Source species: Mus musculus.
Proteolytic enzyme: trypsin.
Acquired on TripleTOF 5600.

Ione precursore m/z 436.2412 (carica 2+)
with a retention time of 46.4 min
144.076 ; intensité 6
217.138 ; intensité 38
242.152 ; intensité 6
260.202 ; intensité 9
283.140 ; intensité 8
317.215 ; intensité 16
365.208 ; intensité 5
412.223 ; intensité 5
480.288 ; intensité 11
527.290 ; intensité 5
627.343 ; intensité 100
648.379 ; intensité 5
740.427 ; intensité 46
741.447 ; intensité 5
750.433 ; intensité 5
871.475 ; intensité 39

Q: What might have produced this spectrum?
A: MLFYGLK, probability 99%

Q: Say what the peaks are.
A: 627.343 -> y5+, 740.427 -> y6+, 871.475 -> prec+, 217.138 -> a2+, 317.215 -> y3+, 480.288 -> y4+

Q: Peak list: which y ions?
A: y3, y4, y5 and y6.

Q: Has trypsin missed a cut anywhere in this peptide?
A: Zero missed sites.